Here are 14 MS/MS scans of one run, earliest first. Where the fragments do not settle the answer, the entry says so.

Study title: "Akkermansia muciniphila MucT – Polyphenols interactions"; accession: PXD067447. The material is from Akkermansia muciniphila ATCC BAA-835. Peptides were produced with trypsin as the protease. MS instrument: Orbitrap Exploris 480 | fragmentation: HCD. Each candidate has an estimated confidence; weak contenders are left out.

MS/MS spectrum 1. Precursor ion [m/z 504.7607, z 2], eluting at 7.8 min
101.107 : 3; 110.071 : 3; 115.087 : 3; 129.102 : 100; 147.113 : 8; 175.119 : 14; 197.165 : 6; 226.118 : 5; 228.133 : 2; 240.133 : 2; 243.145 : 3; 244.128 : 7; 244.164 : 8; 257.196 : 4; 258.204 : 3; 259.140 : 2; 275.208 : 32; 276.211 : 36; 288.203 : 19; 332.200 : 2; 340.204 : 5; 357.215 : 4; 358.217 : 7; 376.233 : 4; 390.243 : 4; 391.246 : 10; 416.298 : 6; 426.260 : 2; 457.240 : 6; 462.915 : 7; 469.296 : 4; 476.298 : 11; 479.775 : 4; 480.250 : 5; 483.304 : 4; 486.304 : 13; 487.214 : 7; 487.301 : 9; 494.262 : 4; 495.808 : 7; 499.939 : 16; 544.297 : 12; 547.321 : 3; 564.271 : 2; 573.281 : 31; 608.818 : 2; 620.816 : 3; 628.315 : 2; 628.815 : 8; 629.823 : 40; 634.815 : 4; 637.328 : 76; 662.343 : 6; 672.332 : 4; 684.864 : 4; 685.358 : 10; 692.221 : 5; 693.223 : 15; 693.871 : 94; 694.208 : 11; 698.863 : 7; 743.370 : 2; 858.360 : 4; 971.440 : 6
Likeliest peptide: MSKDGTTIR
Reliability: high, 90%
Labelled peaks:
y1 +R 175.119
y2 +I 288.203
y5 +GTT 547.321
y6 +D 662.343
K immonium 101.107

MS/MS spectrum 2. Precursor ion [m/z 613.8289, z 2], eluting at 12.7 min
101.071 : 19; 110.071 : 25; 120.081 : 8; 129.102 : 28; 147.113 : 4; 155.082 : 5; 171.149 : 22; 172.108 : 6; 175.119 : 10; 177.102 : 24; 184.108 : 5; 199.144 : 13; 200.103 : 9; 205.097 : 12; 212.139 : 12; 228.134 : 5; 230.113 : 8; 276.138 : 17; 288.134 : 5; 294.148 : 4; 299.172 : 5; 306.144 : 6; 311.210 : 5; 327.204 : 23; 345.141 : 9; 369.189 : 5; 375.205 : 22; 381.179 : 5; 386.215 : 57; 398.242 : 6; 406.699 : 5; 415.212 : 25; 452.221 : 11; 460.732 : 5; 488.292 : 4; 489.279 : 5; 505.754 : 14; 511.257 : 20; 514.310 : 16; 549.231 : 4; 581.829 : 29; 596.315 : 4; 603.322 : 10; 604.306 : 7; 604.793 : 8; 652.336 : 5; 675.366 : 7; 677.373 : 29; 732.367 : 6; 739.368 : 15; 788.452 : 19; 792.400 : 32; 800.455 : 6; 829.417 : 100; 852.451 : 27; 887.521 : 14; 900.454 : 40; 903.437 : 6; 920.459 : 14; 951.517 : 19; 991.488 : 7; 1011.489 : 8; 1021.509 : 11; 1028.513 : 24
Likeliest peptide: M(+15.99)KVLSSLASM(+15.99)K
Reliability: high, 90%
Lower-ranked matches: VVQAPENGGLSR [very low, 5%]
Another sequence also explains some of the peaks.
Labelled peaks, taking the likeliest candidate:
y1 +K 147.113
y2 +M(+15.99) 294.148
y3 +S 381.179
y4 +A 452.221
y6 +SL 652.336
y7 +S 739.368
y8 +L 852.451
y9 +V 951.517
b2 +M(+15.99)K 276.138
b3 +V 375.205
b4 +L 488.292
y1-H2O 129.102
y7-CH4SO 675.366
y8-CH4SO 788.452
y9-CH4SO 887.521
b2-CH4SO 212.139
b3-CH4SO 311.210
precursor-CH4SO++ 581.829
Apparently also in the isolation window: GFTQDYKPGGR [z=2] - y1 175.119, b2 205.097, b3 306.144, y4 386.215, y5 514.310, b5 549.231, y6 677.373, y7 792.400, y8 920.459, y9 1021.509

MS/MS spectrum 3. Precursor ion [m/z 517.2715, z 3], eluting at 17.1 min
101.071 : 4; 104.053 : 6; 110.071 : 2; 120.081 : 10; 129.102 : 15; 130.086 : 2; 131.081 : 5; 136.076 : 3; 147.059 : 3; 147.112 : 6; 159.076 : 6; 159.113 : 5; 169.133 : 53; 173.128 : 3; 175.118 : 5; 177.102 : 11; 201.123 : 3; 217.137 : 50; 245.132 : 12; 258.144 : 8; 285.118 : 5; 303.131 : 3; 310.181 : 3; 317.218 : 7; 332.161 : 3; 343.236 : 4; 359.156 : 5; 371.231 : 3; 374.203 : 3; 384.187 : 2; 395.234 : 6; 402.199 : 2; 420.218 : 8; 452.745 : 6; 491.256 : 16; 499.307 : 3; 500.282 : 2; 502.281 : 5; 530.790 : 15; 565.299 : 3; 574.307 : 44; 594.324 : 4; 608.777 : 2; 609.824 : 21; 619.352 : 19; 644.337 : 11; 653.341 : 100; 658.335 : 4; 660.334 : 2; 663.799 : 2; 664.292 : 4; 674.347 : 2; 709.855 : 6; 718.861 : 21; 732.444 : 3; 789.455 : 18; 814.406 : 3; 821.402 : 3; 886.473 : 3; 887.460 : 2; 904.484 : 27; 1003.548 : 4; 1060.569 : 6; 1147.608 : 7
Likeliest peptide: LMSASGVDGIKAGTSR
Reliability: very high, 99%
Labelled peaks:
y1 +R 175.118
y4 +GTS 420.218
y5 +A 491.256
y6 +K 619.352
y6++ 310.181
y7 +I 732.444
y8 +G 789.455
y8++ 395.234
y9 +D 904.484
y9++ 452.745
y10 +V 1003.548
y10++ 502.281
y11 +G 1060.569
y11++ 530.790
y12 +S 1147.608
y12++ 574.307
y13++ +A 609.824
y14++ +S 653.341
y15++ +M 718.861
b2 +LM 245.132
b3 +S 332.161
y9-H2O 886.473
y9-NH3 887.460
y12-H2O++ 565.299
y14-H2O++ 644.337
y15-H2O++ 709.855
a2 217.137
internal SA-CO 131.081
internal SA 159.076
internal SASG 303.131
internal SGVD 359.156
M immonium 104.053

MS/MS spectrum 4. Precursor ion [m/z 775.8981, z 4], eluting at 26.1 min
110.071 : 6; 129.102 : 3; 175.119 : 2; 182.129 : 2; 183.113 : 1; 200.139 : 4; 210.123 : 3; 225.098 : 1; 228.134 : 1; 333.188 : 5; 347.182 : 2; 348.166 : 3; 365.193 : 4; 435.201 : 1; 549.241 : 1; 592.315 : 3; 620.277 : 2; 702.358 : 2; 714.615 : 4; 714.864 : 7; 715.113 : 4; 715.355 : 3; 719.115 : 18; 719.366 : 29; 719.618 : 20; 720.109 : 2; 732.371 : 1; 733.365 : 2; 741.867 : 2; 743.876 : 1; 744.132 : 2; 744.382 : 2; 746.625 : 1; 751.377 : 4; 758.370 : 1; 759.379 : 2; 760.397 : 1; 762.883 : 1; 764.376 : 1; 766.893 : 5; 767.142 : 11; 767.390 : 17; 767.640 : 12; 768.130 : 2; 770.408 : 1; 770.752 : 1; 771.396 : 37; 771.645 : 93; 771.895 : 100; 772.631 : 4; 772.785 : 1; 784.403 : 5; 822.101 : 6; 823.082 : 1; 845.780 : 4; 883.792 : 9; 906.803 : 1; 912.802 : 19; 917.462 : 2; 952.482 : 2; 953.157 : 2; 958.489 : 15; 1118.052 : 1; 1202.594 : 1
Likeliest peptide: QVHSNAIVFGGTDRTLGIGAGQMSRVDSAR
Reliability: high, 90%
Labelled peaks:
y1 +R 175.119
y3 +SA 333.188
y17+++ 592.315
y21+++ 702.358
y22+++ +F 751.377
y23+++ +V 784.403
y24+++ +I 822.101
y25+++ +A 845.780
y26+++ +N 883.792
y27+++ +S 912.802
y28+++ +H 958.489
y28++++ 719.115
b2 +QV 228.134
b3 +H 365.193
b14++ 741.867
b28+++ 952.482
y22-NH3++ 1118.052
b2-H2O 210.123
b3-H2O 347.182
b3-NH3 348.166
b4-NH3 435.201
b5-NH3 549.241
b6-NH3 620.277
b7-H2O 732.371
b7-NH3 733.365
a2 200.139
precursor-H2O++++ 771.396
precursor-NH3++++ 771.645
internal HS 225.098
H immonium 110.071
y28++++ iso1 719.366
y28++++ iso2 719.618
precursor-NH3++++ iso1 771.895

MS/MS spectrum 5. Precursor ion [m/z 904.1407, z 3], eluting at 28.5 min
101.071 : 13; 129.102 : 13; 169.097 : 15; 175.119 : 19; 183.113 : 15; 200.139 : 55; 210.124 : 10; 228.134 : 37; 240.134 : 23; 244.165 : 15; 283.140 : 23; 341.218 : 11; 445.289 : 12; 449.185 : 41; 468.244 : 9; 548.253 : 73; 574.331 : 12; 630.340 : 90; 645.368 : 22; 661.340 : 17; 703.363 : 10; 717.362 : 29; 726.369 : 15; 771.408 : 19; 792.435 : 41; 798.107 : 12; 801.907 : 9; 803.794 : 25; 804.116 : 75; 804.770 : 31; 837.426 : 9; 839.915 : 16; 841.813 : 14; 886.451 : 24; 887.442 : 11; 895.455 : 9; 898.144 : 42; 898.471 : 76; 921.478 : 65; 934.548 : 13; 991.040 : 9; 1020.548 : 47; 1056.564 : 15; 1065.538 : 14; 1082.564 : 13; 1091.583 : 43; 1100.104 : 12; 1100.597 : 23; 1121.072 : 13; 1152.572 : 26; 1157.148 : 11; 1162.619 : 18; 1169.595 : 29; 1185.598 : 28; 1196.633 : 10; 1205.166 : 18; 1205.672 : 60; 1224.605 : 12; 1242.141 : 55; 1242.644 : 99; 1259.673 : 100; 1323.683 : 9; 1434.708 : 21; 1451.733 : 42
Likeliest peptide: QVLEEMRPVSPGQPAAVEFAEAAKR
Reliability: very high, 99%
Labelled peaks:
y1 +R 175.119
y4 +AAK 445.289
y5 +E 574.331
y6 +A 645.368
y7 +F 792.435
y8 +E 921.478
y9 +V 1020.548
y10 +A 1091.583
y11 +A 1162.619
y12 +P 1259.673
y12++ 630.340
y15++ +PGQ 771.408
y19++ 991.040
y20++ +M 1056.564
y21++ +E 1121.072
y22++ +E 1185.598
y23++ +L 1242.141
b2 +QV 228.134
b3 +L 341.218
b7 886.451
b9 +PV 1082.564
b10 +S 1169.595
b12 +PG 1323.683
b13 +Q 1451.733
b13++ 726.369
y12-NH3 1242.644
b2-H2O 210.124
b9-NH3 1065.538
b10-NH3 1152.572
b13-NH3 1434.708
b13-H2O++ 717.362
b15-NH3++ 801.907
b16-NH3++ 837.426
a1 101.071
a2 200.139
internal PA 169.097
internal PAA 240.134
internal PGQ 283.140
internal PAAVE 468.244

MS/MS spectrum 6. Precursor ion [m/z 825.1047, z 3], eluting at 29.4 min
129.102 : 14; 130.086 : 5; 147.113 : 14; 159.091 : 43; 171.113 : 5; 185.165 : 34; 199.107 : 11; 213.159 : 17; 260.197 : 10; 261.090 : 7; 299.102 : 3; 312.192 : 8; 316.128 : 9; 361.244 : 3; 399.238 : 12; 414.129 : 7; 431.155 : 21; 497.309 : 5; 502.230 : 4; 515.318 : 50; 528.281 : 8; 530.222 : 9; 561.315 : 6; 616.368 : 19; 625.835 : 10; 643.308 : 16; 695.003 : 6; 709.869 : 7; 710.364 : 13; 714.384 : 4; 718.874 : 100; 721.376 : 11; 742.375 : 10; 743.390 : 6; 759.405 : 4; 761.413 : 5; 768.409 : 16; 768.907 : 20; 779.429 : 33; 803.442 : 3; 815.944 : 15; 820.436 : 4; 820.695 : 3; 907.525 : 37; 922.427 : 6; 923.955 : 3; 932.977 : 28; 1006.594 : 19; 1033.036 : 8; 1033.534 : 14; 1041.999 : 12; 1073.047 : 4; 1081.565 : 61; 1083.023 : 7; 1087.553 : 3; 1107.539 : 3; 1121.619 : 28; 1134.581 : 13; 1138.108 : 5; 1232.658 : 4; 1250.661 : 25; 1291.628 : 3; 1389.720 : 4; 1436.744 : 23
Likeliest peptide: TPIPSLPGAHQRENAALALETMR
Reliability: low, 60%
Labelled peaks:
y17++ 932.977
y19++ +SL 1033.036
y20++ +P 1081.565
y20+++ 721.376
y21++ +I 1138.108
b2 +TP 199.107
b3 +I 312.192
y13-NH3++ 743.390
y20-NH3++ 1073.047
a2 171.113
Apparently also in the isolation window: LVWEDVKYTPGTLK [z=2] - y1 147.113, b2 213.159, y2 260.197, y3 361.244, b3 399.238, y5 515.318, b4 528.281, y6 616.368, b5 643.308, b6 742.375, y7 779.429, y8 907.525, y9 1006.594, b8 1033.534, y10 1121.619, b9 1134.581, y11 1250.661, y12 1436.744

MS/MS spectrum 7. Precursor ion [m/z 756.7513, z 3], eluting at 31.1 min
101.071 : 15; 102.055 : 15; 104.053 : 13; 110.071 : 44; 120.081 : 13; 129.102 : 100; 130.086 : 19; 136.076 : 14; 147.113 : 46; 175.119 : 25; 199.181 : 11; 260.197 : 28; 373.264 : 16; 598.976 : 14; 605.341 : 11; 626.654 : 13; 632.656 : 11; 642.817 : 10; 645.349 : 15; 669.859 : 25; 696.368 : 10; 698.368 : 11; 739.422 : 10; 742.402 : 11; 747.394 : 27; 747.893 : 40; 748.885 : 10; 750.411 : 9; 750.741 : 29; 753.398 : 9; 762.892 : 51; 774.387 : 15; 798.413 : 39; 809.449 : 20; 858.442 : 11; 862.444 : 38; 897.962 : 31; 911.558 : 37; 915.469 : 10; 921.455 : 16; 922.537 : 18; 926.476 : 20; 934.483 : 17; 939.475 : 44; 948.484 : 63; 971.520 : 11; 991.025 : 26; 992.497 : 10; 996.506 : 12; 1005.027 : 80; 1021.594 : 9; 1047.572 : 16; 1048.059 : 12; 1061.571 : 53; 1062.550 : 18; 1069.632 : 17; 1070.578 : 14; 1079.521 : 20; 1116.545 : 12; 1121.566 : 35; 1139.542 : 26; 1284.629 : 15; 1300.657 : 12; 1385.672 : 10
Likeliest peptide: RAEAEAIRQLAEGEAQATLLK
Reliability: very high, 99%
Labelled peaks:
y1 +K 147.113
y2 +L 260.197
b11++ 605.341
b12++ +E 669.859
b13++ +G 698.368
b14++ +E 762.892
b15++ +A 798.413
b16++ +Q 862.444
b17++ +A 897.962
b18++ +T 948.484
b19++ +L 1005.027
b20++ +L 1061.571
y1-H2O 129.102
y1-NH3 130.086
y20-H2O++ 1047.572
y20-NH3++ 1048.059
b18-H2O++ 939.475
b19-NH3++ 996.506
precursor-H2O+++ 750.741
Q immonium 101.071
E immonium 102.055

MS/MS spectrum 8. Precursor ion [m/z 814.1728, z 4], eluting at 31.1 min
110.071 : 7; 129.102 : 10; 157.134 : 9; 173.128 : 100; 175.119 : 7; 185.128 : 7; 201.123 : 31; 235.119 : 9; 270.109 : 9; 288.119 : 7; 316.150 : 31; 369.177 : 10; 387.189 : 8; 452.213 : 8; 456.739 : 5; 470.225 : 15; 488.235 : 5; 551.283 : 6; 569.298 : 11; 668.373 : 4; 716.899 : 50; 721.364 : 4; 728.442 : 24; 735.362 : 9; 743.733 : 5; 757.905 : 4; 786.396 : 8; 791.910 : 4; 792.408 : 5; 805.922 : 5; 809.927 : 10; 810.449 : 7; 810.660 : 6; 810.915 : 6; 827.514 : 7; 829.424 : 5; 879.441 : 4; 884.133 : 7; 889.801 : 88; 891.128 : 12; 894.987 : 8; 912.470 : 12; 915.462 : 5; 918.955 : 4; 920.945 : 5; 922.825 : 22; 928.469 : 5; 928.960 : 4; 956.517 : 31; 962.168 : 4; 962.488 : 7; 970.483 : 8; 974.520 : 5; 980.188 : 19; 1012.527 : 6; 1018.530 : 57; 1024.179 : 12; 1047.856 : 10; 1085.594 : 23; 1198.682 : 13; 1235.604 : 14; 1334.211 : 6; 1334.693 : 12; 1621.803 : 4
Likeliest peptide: SLDATVPYYRDALGLGEPHIEEVPTQKVR
Reliability: high, 90%
Labelled peaks:
y1 +R 175.119
y6 728.442
y7 +V 827.514
y9 +EE 1085.594
y10 +I 1198.682
y11++ +H 668.373
y12++ +P 716.899
y14++ +GE 809.927
y16++ +GL 894.987
y23++ 1334.211
y23+++ 889.801
y24+++ +V 922.825
y26+++ +AT 980.188
y27+++ +D 1018.530
b2 +SL 201.123
b3 +D 316.150
b4 +A 387.189
b5 +T 488.235
b4-H2O 369.177
b5-H2O 470.225
b6-H2O 569.298
a2 173.128
internal AL-CO 157.134
internal AL 185.128
internal PH 235.119
internal DAT-H2O 270.109
internal DAT 288.119
H immonium 110.071

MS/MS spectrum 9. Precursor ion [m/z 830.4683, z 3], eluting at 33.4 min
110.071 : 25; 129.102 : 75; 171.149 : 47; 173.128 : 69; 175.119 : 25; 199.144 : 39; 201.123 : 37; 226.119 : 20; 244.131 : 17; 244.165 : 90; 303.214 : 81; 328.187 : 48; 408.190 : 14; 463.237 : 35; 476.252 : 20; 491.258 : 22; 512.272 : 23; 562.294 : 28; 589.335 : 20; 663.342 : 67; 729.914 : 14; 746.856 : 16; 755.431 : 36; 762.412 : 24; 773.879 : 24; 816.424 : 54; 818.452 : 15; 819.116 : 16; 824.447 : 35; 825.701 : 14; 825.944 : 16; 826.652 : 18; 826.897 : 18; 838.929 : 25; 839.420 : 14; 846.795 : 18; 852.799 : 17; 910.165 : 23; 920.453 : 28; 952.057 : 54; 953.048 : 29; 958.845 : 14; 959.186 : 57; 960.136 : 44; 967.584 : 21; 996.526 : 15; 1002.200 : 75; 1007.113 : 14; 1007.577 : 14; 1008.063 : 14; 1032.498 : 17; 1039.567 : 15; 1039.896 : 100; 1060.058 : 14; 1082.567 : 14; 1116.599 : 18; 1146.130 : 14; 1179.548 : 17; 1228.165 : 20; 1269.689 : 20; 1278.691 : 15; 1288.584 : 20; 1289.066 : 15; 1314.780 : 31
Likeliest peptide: VVEMQPYSKLPHLIVPVVTDPK
Reliability: high, 90%
Labelled peaks:
y2 +PK 244.165
y7 755.431
y9 +IV 967.584
y12 +PHL 1314.780
y17++ 952.057
y20++ +EMQ 1146.130
b2 +VV 199.144
b3 +E 328.187
b14++ 818.452
y1-H2O 129.102
y18-NH3++ 1007.577
a2 171.149
internal PYSK 476.252
internal PVVTD 512.272
internal PYSKL 589.335
H immonium 110.071

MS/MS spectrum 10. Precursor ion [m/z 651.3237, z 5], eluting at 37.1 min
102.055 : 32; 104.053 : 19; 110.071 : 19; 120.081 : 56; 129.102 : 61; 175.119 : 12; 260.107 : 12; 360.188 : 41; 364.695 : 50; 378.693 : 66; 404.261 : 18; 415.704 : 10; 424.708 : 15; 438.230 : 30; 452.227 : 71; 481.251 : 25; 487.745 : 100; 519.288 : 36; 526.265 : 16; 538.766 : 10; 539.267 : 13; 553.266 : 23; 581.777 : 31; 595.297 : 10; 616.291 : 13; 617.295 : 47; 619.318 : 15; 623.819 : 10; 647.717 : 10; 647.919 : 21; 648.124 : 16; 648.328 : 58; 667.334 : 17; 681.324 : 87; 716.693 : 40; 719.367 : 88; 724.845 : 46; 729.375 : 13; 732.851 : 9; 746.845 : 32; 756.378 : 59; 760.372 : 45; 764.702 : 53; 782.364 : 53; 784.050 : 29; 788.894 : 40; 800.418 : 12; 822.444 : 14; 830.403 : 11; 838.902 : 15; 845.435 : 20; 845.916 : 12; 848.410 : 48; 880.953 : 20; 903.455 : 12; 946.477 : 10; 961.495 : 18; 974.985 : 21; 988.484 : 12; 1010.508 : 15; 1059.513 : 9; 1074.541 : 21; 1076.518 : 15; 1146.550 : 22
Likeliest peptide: VDRFTHFAMGAAGMALKDSGLDLEAEDKTR
Reliability: very high, 99%
Labelled peaks:
y1 +R 175.119
y3 +KT 404.261
y4 +D 519.288
y5 +E 648.328
y6 +A 719.367
y6++ 360.188
y7 +E 848.410
y7++ 424.708
y8 +L 961.495
y8++ 481.251
y9 +D 1076.518
y9++ 538.766
y11++ +GL 623.819
y12++ +S 667.334
y13++ +D 724.845
y14++ +K 788.894
y14+++ 526.265
y15++ +L 845.435
y16++ +A 880.953
y17++ +M 946.477
y18++ +G 974.985
y19++ +A 1010.508
y21++ +GA 1074.541
y21+++ 716.693
y22+++ +M 760.372
y23+++ +A 784.050
b5 619.318
b6 +H 756.378
b6++ 378.693
b7 +F 903.455
b7++ 452.227
b8++ +A 487.745
b9++ +M 553.266
b10++ +G 581.777
b11++ +A 617.295
b13++ +AG 681.324
b14++ +M 746.845
b15++ +A 782.364
b16++ +L 838.902
b22++ 1146.550
b22+++ 764.702
y7-H2O 830.403
y7-H2O++ 415.704
precursor-H2O^5 647.717
precursor-NH3^5 647.919
internal AMG 260.107
E immonium 102.055
M immonium 104.053
H immonium 110.071
F immonium 120.081
y9++ iso1 539.267
precursor-NH3^5 iso1 648.124

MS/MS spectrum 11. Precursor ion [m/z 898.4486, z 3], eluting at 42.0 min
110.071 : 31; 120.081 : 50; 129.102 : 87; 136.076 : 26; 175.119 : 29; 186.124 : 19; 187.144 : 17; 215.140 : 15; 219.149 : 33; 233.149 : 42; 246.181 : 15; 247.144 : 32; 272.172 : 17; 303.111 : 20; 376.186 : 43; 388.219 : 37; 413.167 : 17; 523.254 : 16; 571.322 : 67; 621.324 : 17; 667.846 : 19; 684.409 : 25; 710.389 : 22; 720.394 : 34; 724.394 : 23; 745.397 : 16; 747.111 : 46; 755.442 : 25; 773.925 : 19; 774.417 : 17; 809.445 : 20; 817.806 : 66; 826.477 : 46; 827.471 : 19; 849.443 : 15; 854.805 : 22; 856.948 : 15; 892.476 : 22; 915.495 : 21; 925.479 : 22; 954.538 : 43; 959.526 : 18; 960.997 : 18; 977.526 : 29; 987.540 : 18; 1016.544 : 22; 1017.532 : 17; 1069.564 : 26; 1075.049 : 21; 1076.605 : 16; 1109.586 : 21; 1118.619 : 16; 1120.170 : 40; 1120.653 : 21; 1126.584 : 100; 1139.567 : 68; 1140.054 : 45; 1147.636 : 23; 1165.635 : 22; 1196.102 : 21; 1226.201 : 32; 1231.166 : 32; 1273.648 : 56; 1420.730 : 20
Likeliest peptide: GMNLEDLAHVTTRNAETFYNLGKV
Reliability: high, 90%
Labelled peaks:
y2 +KV 246.181
y15++ 856.948
y16++ +H 925.479
y17++ +A 960.997
y18++ +L 1017.532
y19++ +D 1075.049
y20++ +E 1139.567
y21++ +L 1196.102
b3 +GMN 303.111
H immonium 110.071
F immonium 120.081
Y immonium 136.076

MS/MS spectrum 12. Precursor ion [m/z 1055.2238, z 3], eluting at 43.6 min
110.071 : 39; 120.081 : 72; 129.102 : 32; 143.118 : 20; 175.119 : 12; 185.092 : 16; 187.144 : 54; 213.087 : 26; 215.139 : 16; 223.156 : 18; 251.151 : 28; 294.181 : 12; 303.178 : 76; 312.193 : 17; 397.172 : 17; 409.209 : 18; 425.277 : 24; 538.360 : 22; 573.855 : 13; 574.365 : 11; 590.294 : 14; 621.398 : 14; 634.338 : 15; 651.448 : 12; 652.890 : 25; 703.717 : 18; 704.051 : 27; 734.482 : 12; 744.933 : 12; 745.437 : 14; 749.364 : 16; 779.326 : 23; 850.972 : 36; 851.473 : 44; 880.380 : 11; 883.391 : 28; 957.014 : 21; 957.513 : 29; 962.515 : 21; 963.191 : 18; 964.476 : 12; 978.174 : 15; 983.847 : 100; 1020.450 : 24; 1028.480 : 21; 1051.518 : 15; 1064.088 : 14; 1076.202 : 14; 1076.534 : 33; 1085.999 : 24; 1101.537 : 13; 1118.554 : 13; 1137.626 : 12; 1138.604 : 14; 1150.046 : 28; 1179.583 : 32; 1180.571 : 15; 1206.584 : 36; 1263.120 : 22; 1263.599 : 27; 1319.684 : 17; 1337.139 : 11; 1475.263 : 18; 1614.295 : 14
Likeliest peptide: TIPTLLIIKDGEIMDTMVGASSKDAIM(+15.99)QR
Reliability: high, 95%
Labelled peaks:
y1 +R 175.119
y2 +Q 303.178
y5 +AIM(+15.99) 634.338
y6 +D 749.364
y9 +SSK 1051.518
y11 +GA 1179.583
y11++ 590.294
y19++ 1028.480
y20++ +D 1085.999
y21++ +K 1150.046
y22++ +I 1206.584
y23++ +I 1263.120
y24++ +L 1319.684
y27++ +PTL 1475.263
y27+++ 983.847
b2 +TI 215.139
b3 +P 312.193
b3-H2O 294.181
b6-H2O 621.398
b7-H2O 734.482
b11-H2O++ 574.365
a2 187.144
internal IPTL 425.277
internal PTLLI 538.360
internal PTLLII 651.448

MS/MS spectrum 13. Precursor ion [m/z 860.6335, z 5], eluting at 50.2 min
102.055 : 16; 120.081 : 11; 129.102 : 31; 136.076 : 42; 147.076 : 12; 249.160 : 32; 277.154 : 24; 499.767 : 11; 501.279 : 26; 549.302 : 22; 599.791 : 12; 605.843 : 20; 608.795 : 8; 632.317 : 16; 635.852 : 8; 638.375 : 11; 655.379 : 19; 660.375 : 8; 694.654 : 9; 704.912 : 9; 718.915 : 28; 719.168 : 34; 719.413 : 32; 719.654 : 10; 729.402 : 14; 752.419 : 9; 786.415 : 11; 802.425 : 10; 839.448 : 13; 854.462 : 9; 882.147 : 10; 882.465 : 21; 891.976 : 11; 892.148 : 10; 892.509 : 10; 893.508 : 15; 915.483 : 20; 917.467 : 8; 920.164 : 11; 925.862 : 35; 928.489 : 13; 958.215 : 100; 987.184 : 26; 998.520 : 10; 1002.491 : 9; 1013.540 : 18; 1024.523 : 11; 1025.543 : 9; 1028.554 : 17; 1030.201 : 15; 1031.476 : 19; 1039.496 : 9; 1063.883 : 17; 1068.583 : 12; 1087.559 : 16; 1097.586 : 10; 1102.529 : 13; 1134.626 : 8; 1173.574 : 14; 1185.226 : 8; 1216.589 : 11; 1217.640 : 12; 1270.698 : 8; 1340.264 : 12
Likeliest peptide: LYVGNLSYEATESDLEDVFKGIGEVNSVEIIYNPRTHK
Reliability: high, 90%
Labelled peaks:
y5 638.375
y6 +N 752.419
y7 +Y 915.483
y8 +I 1028.554
y10 +EI 1270.698
y10++ 635.852
y16++ 928.489
y18++ +GI 1013.540
y26+++ 987.184
y27+++ +E 1030.201
y28+++ +T 1063.883
y29+++ +A 1087.559
b2 +LY 277.154
b6 660.375
b9 +SYE 1039.496
y1-H2O 129.102
y19-H2O++ 1068.583
b7-H2O 729.402
a2 249.160
E immonium 102.055
F immonium 120.081
Y immonium 136.076

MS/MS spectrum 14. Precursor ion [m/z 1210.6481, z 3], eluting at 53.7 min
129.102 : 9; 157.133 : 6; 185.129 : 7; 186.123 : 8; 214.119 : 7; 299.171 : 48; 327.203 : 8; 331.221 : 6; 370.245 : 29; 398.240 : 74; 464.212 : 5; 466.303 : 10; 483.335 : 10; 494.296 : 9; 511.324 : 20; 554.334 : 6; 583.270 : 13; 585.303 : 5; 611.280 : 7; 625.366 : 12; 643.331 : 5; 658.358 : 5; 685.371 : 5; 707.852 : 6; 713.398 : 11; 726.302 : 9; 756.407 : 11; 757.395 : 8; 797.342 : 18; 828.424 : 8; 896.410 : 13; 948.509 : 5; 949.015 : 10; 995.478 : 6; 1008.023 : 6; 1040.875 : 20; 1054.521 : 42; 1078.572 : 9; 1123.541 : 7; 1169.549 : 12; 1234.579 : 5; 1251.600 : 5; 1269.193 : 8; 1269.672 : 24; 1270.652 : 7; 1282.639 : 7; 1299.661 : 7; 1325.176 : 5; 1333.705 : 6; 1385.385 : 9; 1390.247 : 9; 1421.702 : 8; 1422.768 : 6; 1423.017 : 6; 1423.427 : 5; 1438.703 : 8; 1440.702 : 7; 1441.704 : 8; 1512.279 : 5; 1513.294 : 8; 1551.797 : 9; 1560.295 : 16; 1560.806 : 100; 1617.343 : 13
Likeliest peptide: ALNVLPEDLQPFQKGLIAEISALDPEDKYGFAK
Reliability: high, 90%
Labelled peaks:
y5 585.303
y6 +K 713.398
y7 +D 828.424
y9 +PE 1054.521
y10 +D 1169.549
y11 +L 1282.639
y13 +SA 1440.702
y28++ 1560.295
b2 +AL 185.129
b3 +N 299.171
b4 +V 398.240
b5 +L 511.324
y1-H2O 129.102
y28-NH3++ 1551.797
b5-NH3 494.296
b9-NH3 948.509
a2 157.133
a4 370.245
internal LNV 327.203
internal DKYG 464.212
internal PEDLQ 583.270
y13 iso1 1441.704